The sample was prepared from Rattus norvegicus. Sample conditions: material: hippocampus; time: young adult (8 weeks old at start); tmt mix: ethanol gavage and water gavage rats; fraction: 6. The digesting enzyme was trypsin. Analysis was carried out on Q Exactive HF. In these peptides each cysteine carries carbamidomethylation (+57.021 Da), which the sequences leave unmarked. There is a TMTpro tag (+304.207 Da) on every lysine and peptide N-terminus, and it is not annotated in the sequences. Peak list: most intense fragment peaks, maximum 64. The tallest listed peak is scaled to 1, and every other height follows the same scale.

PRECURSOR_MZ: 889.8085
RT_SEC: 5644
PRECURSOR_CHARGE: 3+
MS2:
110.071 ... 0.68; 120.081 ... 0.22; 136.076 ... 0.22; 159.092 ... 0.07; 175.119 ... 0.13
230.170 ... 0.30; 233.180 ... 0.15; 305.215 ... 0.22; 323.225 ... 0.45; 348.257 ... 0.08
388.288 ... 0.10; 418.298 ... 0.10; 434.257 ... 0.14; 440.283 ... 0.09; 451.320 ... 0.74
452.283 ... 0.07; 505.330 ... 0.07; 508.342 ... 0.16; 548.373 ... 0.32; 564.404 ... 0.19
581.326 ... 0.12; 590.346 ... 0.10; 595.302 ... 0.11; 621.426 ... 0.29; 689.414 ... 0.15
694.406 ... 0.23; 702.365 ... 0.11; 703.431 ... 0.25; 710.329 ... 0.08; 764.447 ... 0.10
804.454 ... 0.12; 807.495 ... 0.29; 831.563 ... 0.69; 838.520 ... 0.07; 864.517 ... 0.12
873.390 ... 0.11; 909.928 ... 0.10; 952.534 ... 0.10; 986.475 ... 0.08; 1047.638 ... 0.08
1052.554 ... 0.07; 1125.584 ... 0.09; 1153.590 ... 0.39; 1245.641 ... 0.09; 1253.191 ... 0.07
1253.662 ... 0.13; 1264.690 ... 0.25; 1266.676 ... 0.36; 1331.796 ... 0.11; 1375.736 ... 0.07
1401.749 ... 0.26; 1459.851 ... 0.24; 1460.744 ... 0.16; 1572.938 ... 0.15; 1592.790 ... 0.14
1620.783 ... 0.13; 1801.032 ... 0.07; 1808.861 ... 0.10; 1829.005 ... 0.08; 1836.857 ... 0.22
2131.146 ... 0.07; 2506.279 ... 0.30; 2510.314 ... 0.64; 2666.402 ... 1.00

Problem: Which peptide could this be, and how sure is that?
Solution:
1. FELLGCELHGCSEPLGLK | 0.99

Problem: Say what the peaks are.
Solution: {"451.320": "y1", "564.404": "y2", "621.426": "y3", "831.563": "y5", "1047.638": "y7", "1264.690": "y9", "1401.749": "y10", "452.283": "b1", "581.326": "b2", "694.406": "b3", "807.495": "b4", "864.517": "b5", "1153.590": "b7", "1266.676": "b8", "702.365": "b9²⁺", "1460.744": "b10", "1620.783": "b11", "1836.857": "b13", "909.928": "b13-H2O²⁺", "1592.790": "a11", "1808.861": "a13", "110.071": "Imm-H", "120.081": "Imm-F", "305.215": "cleaved tag"}

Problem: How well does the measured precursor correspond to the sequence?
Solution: Against the calculated m/z of 889.8092, the error is -0.8 ppm.